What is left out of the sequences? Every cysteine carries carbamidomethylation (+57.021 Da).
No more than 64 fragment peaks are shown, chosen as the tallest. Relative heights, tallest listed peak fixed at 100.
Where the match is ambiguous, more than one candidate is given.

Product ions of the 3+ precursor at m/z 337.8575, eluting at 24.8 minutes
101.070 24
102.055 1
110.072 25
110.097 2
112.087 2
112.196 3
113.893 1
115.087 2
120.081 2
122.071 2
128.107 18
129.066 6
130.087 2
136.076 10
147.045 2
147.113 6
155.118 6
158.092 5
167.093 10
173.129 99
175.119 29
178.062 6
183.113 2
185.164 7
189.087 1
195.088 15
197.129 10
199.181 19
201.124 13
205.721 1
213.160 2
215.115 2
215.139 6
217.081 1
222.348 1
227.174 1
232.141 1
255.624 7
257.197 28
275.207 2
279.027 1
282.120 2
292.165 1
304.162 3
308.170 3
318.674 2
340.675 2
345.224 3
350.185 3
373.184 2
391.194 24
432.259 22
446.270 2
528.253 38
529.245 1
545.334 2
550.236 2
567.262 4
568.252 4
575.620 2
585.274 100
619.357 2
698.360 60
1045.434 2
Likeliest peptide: TVILGHSER (high)
Mods: none
Elemental formula: C43H74N14O14
Share of listed intensity explained: 72%
Bond coverage: 7 of 8
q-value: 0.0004
Precursor neutral mass: 1010.551 Da
Assignments: 102.055: E immonium, 110.072: H immonium, 112.087: R-NH3 immonium, 158.092: y(1)-NH3+, 167.093: internal GH-CO, 173.129: a(2)+, 175.119: y(1)+, 183.113: b(2)-H2O+, 185.164: internal VI-CO, 189.087: internal SE-CO, 195.088: internal GH, 199.181: internal IL-CO, 201.124: b(2)+, 213.160: internal VI, 217.081: internal SE, 227.174: internal IL, 255.624: y(4)-H2O++, 282.120: internal GHS, 304.162: y(2)+, 308.170: internal LGH, 340.675: y(6)-H2O++, 373.184: y(3)-H2O+, 391.194: y(3)+, 528.253: y(4)+, 567.262: y(5)-H2O+, 568.252: y(5)-NH3+, 585.274: y(5)+, 698.360: y(6)+

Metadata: Sample details: organism: Treponema pedis; material: cell pellet. The peptides come from proteins digested with trypsin. Instrument | Q Exactive.